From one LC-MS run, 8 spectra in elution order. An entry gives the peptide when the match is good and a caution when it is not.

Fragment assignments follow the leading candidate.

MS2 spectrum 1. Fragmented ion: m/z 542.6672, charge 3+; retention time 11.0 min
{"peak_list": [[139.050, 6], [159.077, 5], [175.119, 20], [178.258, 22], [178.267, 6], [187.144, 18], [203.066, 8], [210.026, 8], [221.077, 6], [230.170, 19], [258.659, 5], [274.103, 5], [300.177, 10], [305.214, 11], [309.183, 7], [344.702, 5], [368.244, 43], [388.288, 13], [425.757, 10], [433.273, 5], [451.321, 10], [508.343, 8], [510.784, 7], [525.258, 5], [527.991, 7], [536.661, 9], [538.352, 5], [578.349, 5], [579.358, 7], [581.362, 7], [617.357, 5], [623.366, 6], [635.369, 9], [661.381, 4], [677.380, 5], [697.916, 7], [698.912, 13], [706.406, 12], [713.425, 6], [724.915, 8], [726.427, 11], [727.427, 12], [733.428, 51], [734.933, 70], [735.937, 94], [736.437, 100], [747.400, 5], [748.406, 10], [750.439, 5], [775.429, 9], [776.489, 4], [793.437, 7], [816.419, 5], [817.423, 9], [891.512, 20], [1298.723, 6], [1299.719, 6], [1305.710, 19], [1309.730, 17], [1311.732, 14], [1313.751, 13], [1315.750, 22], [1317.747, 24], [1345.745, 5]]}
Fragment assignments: no assignments
Best candidate: none found

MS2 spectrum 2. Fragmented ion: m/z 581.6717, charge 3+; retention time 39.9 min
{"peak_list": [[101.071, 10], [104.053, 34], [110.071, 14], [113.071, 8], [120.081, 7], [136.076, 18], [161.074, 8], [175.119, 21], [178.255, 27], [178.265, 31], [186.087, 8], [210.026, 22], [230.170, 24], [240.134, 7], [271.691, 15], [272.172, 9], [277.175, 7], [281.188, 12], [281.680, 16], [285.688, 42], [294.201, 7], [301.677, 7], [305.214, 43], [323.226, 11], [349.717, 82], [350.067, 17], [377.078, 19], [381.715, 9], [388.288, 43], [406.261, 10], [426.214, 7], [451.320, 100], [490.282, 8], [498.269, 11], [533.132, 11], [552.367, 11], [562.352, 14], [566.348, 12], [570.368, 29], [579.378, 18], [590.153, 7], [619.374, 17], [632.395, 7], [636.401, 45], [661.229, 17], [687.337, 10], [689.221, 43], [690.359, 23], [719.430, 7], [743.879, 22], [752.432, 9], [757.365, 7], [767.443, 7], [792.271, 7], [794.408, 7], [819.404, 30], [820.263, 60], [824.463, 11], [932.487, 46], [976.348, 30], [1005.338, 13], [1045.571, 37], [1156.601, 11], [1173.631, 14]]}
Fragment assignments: {"175.119": "y1 +R", "490.282": "y4 +MLA", "690.359": "y6 +AE", "819.404": "y7 +E", "932.487": "y8 +L", "1045.571": "y9 +L", "1173.631": "y10 +Q", "570.368": "b2 +(+304.21)-KH", "285.688": "b2²⁺", "349.717": "b3²⁺ +Q", "406.261": "b4²⁺ +L", "1156.601": "y10-NH3", "277.175": "b2-NH3²⁺", "101.071": "Imm-Q", "104.053": "Imm-M", "110.071": "Imm-H", "305.214": "intact tag"}
Best candidate: (+304.21)-KHQLLEAEMLAR
Probability correct: 0.55
Alternatives: K(+304.21)HQLLEAEMLAR (0.25)
Same sequence; the site is what is uncertain.

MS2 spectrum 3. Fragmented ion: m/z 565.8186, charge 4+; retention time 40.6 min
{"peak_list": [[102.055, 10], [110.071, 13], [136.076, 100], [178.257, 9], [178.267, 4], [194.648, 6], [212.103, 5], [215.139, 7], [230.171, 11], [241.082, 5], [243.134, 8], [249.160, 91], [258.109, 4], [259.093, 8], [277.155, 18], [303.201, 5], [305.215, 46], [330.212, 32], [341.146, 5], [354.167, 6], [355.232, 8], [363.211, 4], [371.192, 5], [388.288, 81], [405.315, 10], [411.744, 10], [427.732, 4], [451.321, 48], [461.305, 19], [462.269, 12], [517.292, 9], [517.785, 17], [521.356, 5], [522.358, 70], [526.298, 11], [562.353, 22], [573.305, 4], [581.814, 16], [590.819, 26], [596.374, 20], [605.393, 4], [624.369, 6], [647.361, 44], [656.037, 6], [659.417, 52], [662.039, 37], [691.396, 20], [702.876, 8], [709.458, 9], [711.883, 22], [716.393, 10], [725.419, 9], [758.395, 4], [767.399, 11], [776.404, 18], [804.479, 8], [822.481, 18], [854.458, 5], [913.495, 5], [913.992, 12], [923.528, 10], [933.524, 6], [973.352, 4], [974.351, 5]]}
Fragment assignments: {"451.321": "y1 +K(+304.21)", "522.358": "y2 +A", "659.417": "y3 +H", "330.212": "y3²⁺", "822.481": "y4 +Y", "411.744": "y4²⁺", "923.528": "y5 +T", "462.269": "y5²⁺", "526.298": "y6²⁺ +Q", "590.819": "y7²⁺ +E", "647.361": "y8²⁺ +L", "711.883": "y9²⁺ +E", "776.404": "y10²⁺ +E", "662.039": "y11³⁺ +K(+304.21)", "716.393": "y12³⁺ +Y", "277.155": "b2 +LY", "709.458": "b3 +K(+304.21)", "355.232": "b3²⁺", "517.292": "y6-H2O²⁺", "517.785": "y6-NH3²⁺", "581.814": "y7-H2O²⁺", "702.876": "y9-H2O²⁺", "767.399": "y10-H2O²⁺", "249.160": "a2", "215.139": "int. EL-CO", "241.082": "int. EE-H2O", "243.134": "int. EL", "258.109": "int. EQ", "259.093": "int. EE", "371.192": "int. LEQ", "562.353": "int. K(+304.21)E", "596.374": "int. YK(+304.21)", "691.396": "int. K(+304.21)EE", "725.419": "int. YK(+304.21)E", "804.479": "int. K(+304.21)EEL", "854.458": "int. YK(+304.21)EE", "102.055": "Imm-E", "110.071": "Imm-H", "136.076": "Imm-Y", "305.215": "intact tag"}
Best candidate: LYK(+304.21)EELEQTYHAK(+304.21)
Probability correct: 0.99
Alternatives: none found

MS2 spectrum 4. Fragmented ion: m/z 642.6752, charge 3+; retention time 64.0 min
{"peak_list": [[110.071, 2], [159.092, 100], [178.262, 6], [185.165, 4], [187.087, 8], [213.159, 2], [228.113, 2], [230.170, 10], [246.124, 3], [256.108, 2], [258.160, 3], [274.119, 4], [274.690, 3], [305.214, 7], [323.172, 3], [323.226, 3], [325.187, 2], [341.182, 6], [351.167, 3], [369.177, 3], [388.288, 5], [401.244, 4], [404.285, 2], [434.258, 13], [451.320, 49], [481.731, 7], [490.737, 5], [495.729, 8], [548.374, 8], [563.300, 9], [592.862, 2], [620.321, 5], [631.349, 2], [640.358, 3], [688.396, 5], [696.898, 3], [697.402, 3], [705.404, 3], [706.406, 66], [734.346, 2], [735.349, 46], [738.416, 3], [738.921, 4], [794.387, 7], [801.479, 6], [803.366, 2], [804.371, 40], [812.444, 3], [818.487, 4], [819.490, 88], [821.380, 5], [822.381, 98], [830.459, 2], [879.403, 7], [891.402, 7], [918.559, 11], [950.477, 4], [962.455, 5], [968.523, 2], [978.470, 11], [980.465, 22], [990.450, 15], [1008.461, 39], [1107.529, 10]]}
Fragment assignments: {"451.320": "y1 +K(+304.21)", "706.406": "y4 +N(-17.03)GT", "819.490": "y5 +L", "918.559": "y6 +V", "434.258": "b1 +(+304.21)-E", "563.300": "b2 +E", "620.321": "b3 +G", "735.349": "b4 +D", "822.381": "b5 +S", "1008.461": "b6 +W", "1107.529": "b7 +V", "688.396": "y4-H2O", "801.479": "y5-H2O", "401.244": "y5-H2O²⁺", "804.371": "b5-H2O", "990.450": "b6-H2O", "794.387": "a5", "980.465": "a6", "185.165": "int. VL-CO", "213.159": "int. VL", "246.124": "int. SW-CO", "256.108": "int. SW-H2O", "274.119": "int. SW", "369.177": "int. LN(-17.03)GT", "159.092": "Imm-W", "305.214": "intact tag"}
Best candidate: (+304.21)-EEGDSWVLN(-17.03)GTK(+304.21)
Probability correct: 0.70
Alternatives: none found

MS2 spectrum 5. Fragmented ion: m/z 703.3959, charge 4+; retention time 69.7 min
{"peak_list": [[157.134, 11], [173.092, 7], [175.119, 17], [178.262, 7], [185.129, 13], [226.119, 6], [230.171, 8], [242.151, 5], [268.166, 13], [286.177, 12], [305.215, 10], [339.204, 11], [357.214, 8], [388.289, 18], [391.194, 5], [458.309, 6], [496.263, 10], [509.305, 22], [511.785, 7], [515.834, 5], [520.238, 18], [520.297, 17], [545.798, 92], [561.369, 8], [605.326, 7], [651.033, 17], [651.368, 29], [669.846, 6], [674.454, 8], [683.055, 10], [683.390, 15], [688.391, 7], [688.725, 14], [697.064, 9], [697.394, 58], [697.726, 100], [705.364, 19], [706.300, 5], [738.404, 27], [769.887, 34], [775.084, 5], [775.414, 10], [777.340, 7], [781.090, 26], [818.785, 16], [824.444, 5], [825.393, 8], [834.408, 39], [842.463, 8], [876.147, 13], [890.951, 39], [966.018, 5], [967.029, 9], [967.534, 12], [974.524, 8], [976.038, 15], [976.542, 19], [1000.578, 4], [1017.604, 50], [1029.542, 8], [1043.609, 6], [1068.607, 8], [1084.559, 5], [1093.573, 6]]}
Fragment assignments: {"175.119": "y1 +R", "391.194": "y3 +SE", "520.238": "y4 +E", "706.300": "y6 +AD", "777.340": "y7 +A", "605.326": "y8²⁺ +K(+304.21)", "669.846": "y9²⁺ +E", "705.364": "y10²⁺ +A", "769.887": "y11²⁺ +E", "834.408": "y12²⁺ +E", "890.951": "y13²⁺ +L", "738.404": "y14³⁺ +K(+304.21)", "781.090": "y15³⁺ +Q", "818.785": "y16³⁺ +L", "842.463": "y17³⁺ +A", "876.147": "y18³⁺ +T", "185.129": "b2 +LA", "286.177": "b3 +T", "357.214": "b4 +A", "515.834": "b7²⁺ +LQK(+304.21)", "1017.604": "b13²⁺", "268.166": "b3-H2O", "339.204": "b4-H2O", "157.134": "a2", "173.092": "int. AT", "242.151": "int. LQ", "561.369": "int. QK(+304.21)", "674.454": "int. LQK(+304.21)", "305.215": "intact tag"}
Best candidate: LATALQK(+304.21)LEEAEK(+304.21)AADESER
Probability correct: 0.90
Alternatives: none found

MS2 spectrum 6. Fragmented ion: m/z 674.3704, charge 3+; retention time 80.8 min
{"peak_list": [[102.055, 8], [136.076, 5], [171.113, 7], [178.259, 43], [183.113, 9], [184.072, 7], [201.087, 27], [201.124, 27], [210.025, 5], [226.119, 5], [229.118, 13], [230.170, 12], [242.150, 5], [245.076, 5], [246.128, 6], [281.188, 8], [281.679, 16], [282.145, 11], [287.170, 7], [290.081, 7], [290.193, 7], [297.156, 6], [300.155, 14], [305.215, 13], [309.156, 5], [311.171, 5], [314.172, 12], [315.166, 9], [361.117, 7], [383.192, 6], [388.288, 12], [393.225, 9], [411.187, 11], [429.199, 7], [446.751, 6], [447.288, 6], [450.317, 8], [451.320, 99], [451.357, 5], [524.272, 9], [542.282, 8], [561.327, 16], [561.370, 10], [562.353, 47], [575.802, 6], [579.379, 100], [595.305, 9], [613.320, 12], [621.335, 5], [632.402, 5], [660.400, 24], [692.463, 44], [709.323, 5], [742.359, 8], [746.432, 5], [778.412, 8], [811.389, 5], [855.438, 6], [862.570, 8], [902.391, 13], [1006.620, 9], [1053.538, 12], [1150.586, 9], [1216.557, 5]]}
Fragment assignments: {"451.320": "y1 +K(+304.21)", "579.379": "y2 +Q", "290.193": "y2²⁺", "692.463": "y3 +I", "862.570": "y5 +GL", "1006.620": "y7 +GS", "229.118": "b2 +EV", "300.155": "b3 +A", "429.199": "b4 +E", "542.282": "b5 +L", "613.320": "b6 +A", "742.359": "b7 +E", "902.391": "b8 +C(+57.02)", "1216.557": "b12", "561.370": "y2-H2O", "562.353": "y2-NH3", "281.679": "y2-NH3²⁺", "282.145": "b3-H2O", "411.187": "b4-H2O", "524.272": "b5-H2O", "595.305": "b6-H2O", "102.055": "a1", "201.124": "a2", "171.113": "int. VA", "201.087": "int. AE", "242.150": "int. IQ", "290.081": "int. EC(+57.02)", "314.172": "int. AEL", "315.166": "int. IGSG", "361.117": "int. AEC(+57.02)", "305.215": "intact tag"}
Best candidate: EVAELAEC(+57.02)IGSGLIQK(+304.21)
Probability correct: 0.99
Alternatives: none found

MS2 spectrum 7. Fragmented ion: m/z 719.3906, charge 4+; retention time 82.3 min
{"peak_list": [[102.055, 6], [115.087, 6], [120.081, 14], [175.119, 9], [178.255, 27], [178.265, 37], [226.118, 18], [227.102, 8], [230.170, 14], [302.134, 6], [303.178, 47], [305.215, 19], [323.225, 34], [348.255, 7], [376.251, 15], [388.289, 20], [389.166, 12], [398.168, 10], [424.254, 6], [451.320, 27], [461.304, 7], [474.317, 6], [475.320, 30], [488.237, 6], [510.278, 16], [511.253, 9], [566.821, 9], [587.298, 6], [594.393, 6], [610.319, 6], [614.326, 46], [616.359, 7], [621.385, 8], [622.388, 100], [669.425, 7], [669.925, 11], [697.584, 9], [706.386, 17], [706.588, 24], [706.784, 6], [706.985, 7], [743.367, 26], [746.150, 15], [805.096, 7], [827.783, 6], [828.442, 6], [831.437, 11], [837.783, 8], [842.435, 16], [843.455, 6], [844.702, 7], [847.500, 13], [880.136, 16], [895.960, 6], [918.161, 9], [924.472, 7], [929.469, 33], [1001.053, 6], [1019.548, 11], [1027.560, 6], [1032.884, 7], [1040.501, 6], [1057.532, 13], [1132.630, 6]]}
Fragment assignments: {"175.119": "y1 +R", "303.178": "y2 +Q", "614.326": "y5 +PVD", "743.367": "y6 +E", "842.435": "y7 +V", "929.469": "y8 +S", "1057.532": "y9 +Q", "376.251": "b1 +(+304.21)-A", "475.320": "b2 +V", "622.388": "b3 +F", "847.500": "b5 +PQ", "1019.548": "b7 +N(+0.98)G", "1132.630": "b8 +L", "1040.501": "y9-NH3", "348.255": "a1", "594.393": "a3", "226.118": "int. PQ", "227.102": "int. EP", "302.134": "int. SVD", "389.166": "int. SSVD", "398.168": "int. PQN(+0.98)G", "511.253": "int. PQN(+0.98)GL", "610.319": "int. PQN(+0.98)GLV", "102.055": "Imm-E", "120.081": "Imm-F", "305.215": "intact tag"}
Best candidate: (+304.21)-AVFPQN(+0.98)GLVVSSVDVQSVEPVDQR
Probability correct: 0.90
Alternatives: none found

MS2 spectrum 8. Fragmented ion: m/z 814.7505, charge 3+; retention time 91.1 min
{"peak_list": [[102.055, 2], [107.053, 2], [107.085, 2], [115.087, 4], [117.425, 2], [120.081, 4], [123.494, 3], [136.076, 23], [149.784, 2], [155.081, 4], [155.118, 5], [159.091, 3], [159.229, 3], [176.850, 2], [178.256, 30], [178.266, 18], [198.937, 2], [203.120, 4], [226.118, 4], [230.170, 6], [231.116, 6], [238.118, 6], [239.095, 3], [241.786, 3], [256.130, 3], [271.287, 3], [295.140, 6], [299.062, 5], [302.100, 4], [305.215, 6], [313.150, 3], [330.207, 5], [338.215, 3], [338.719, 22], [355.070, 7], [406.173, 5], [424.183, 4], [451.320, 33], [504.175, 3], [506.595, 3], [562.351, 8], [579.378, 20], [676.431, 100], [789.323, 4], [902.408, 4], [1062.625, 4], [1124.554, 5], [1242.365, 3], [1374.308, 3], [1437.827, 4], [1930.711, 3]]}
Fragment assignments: {"451.320": "y1 +K(+304.21)", "579.378": "y2 +Q", "676.431": "y3 +P", "338.719": "y3²⁺", "231.116": "b2 +VM", "789.323": "b7", "902.408": "b8 +L", "562.351": "y2-NH3", "330.207": "y3-NH3²⁺", "203.120": "a2", "155.081": "int. GP", "226.118": "int. PQ", "238.118": "int. PGT-H2O", "256.130": "int. PGT", "302.100": "int. GDE", "313.150": "int. GPGT", "102.055": "Imm-E", "120.081": "Imm-F", "136.076": "Imm-Y", "159.091": "Imm-W", "305.215": "intact tag"}
Best candidate: VMAGDEWLFEGPGTYIPQK(+304.21)
Probability correct: 0.90
Alternatives: none found

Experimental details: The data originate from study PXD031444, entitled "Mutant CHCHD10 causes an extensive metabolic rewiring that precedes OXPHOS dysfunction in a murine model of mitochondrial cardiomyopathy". Sample organism: Mus musculus. Sample conditions: material: heart. Peptides were generated by digestion with trypsin. Peptides were fragmented with HCD and the spectra were recorded on Orbitrap Fusion Lumos.